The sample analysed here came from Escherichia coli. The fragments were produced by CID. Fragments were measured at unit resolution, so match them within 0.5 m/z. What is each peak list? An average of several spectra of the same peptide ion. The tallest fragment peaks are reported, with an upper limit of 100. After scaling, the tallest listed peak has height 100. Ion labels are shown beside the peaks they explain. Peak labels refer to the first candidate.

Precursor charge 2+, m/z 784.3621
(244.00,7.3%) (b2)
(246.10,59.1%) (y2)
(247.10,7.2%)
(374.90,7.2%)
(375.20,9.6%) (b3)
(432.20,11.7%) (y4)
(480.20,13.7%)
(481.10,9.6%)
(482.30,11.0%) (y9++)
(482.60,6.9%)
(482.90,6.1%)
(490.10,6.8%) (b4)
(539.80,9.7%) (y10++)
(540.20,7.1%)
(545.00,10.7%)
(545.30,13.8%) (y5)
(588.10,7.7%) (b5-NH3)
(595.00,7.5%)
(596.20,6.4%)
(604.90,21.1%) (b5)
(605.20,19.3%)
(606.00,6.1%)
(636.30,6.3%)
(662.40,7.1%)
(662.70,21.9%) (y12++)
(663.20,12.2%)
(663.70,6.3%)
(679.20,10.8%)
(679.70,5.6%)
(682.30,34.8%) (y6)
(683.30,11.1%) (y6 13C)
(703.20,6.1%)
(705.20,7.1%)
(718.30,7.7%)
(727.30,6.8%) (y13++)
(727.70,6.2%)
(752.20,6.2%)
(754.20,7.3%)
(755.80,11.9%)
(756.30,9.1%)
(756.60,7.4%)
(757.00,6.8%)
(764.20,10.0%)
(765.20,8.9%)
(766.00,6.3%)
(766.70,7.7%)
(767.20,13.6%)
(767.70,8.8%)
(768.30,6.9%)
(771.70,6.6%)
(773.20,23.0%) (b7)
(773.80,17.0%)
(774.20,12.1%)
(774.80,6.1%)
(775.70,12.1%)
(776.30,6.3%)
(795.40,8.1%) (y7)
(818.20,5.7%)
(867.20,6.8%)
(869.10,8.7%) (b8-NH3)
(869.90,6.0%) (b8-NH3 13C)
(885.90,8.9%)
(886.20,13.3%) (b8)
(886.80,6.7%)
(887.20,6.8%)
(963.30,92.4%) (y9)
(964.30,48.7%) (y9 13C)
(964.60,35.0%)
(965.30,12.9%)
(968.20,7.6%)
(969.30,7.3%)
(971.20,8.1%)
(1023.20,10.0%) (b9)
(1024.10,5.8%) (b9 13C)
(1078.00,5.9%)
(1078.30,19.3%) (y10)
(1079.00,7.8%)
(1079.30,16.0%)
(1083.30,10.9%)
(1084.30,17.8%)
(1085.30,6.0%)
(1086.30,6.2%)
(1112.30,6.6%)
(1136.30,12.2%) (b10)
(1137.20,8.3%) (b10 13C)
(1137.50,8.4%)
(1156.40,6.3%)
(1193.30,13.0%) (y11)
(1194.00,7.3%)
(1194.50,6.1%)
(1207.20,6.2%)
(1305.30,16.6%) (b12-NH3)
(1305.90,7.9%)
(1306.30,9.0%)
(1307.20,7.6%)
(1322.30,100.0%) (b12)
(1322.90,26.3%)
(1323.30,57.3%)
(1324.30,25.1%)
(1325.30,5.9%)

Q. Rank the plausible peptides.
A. {"NEMDDPALHIADAR": "confident, 99%"}

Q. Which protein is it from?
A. Fe(2+) transporter FeoB (feoB, P33650), residues 235 to 248.

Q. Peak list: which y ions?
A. y2, y4, y5, y6, y7, y9, y10, y11, y12 and y13.